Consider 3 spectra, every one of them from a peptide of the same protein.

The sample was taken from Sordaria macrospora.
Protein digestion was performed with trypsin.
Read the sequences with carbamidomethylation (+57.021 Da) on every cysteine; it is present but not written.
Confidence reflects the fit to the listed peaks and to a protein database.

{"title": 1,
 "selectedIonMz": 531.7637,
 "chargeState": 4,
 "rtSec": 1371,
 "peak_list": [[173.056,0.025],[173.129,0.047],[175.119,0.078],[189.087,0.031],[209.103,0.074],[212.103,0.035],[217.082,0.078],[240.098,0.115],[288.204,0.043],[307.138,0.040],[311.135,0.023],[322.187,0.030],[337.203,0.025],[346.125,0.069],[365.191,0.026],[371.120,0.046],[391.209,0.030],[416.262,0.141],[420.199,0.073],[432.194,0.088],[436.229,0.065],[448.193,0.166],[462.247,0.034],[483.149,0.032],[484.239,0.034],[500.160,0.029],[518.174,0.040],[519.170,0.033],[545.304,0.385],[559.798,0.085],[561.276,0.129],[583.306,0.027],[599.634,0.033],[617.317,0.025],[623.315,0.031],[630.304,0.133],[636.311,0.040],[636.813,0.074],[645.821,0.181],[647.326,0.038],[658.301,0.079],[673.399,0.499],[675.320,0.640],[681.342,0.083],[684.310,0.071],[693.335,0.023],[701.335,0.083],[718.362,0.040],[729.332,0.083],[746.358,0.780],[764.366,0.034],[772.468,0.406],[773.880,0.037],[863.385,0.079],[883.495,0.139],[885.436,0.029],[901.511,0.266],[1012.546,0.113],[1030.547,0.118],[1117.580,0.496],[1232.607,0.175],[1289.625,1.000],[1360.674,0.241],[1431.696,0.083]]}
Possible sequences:
- EQAHLNAAGDSEEVKEQLR | very high, 99%
Assigned peaks: 173.056: internal GD, 175.119: y1, 189.087: internal SE-CO, 209.103: internal AH, 217.082: internal SE, 240.098: b2-H2O, 288.204: y2, 311.135: b3-H2O, 322.187: internal AHL, 337.203: y5^2, 346.125: internal SEE, 365.191: internal HLN, 416.262: y3, 436.229: internal AHLN, 448.193: b4-H2O, 545.304: y4, 561.276: b5-H2O, 636.311: y11-H2O^2, 636.813: y11-NH3^2, 673.399: y5, 675.320: b6-H2O, 693.335: b6, 746.358: b7-H2O, 764.366: b7, 772.468: y6, 883.495: y7-H2O, 901.511: y7, 1012.546: y8-H2O, 1030.547: y8, 1117.580: y9, 1232.607: y10, 1289.625: y11, 1360.674: y12, 1431.696: y13

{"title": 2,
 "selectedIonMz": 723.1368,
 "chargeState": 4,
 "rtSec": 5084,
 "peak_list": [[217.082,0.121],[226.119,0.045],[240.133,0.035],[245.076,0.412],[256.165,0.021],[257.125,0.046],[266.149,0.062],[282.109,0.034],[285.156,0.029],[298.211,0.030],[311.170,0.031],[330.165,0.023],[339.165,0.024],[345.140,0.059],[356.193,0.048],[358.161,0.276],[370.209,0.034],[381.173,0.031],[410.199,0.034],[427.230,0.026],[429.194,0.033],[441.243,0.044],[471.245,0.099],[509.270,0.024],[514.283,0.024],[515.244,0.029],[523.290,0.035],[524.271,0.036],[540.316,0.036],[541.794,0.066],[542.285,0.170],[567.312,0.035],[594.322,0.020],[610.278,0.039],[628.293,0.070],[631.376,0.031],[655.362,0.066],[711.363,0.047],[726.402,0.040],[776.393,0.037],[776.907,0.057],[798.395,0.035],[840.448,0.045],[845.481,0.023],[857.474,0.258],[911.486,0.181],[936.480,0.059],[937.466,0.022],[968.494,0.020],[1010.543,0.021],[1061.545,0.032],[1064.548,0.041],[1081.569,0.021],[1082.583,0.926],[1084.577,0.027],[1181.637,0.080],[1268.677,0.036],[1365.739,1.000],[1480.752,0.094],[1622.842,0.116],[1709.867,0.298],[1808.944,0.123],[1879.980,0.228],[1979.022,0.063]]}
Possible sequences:
- DELLAIANAVAVSAADPSVPQPEKENIK | very high, 99%
Assigned peaks: 217.082: a2, 226.119: internal PQ, 245.076: b2, 256.165: internal AIA, 257.125: internal ANA, 285.156: internal NAV, 298.211: internal LLA, 330.165: a3, 345.140: internal SAAD, 356.193: internal ANAV, 358.161: b3, 370.209: internal AIAN, 471.245: b4, 509.270: internal PSVPQ, 514.283: a5, 524.271: b5-H2O, 541.794: y9^2, 542.285: b5, 631.376: y5, 655.362: b6, 711.363: internal PEKENI, 726.402: b7, 776.393: y14^2, 840.448: b8, 857.474: y7, 911.486: b9, 968.494: y8-NH3, 1010.543: b10, 1064.548: b11-NH3, 1081.569: b11, 1082.583: y9, 1181.637: y10, 1268.677: y11, 1365.739: y12, 1480.752: y13, 1622.842: y15, 1709.867: y16, 1808.944: y17, 1879.980: y18, 1979.022: y19

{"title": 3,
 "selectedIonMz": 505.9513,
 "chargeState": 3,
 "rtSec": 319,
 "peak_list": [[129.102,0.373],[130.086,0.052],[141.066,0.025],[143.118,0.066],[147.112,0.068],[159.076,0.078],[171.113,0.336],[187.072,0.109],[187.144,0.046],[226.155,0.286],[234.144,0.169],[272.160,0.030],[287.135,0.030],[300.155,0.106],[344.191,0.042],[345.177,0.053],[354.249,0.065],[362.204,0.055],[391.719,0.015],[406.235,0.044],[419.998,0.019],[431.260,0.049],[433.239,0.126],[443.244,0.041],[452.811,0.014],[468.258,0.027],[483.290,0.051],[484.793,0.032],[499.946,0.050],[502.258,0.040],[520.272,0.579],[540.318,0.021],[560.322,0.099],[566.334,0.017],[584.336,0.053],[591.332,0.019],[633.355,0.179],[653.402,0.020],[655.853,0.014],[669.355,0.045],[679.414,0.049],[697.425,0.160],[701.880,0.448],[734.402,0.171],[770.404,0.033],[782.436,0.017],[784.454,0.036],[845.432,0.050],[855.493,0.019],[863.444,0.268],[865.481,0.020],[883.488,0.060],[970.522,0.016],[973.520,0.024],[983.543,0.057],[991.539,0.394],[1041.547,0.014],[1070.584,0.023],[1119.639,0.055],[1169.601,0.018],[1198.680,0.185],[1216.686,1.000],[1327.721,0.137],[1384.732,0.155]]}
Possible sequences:
- LGEPKKETLSAQSK | very high, 99%
Assigned peaks: 129.102: y1-H2O, 130.086: y1-NH3, 141.066: internal SA-H2O, 143.118: a2, 147.112: y1, 159.076: internal SA, 171.113: b2, 187.072: internal GE, 226.155: internal PK, 234.144: y2, 272.160: a3, 287.135: internal SAQ, 300.155: b3, 344.191: y3-H2O, 345.177: y3-NH3, 354.249: internal PKK, 362.204: y3, 391.719: b7^2, 406.235: y11^3, 433.239: y4, 468.258: y13^3, 483.290: internal EPKK, 499.946: precursor-H2O^3, 502.258: y5-H2O, 520.272: y5, 560.322: y10^2, 584.336: internal PKKET, 633.355: y6, 653.402: b6, 697.425: internal PKKETL, 701.880: y13^2, 734.402: y7, 782.436: b7, 845.432: y8-H2O, 855.493: a8, 863.444: y8, 865.481: b8-H2O, 883.488: b8, 991.539: y9, 1119.639: y10, 1198.680: y11-H2O, 1216.686: y11, 1327.721: y12-H2O, 1384.732: y13-H2O

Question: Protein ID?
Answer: Oxo-4-hydroxy-4-carboxy-5-ureidoimidazoline decarboxylase domain-containing protein (SMACR_02049, A0A8S8ZSE6).

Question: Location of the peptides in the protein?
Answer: DELLAIANAVAVSAADPSVPQPEKENIK (70-97), LGEPKKETLSAQSK (110-123), EQAHLNAAGDSEEVKEQLR (125-143).

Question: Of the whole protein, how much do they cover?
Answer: Residue count: 61 covered of 218 total (28%).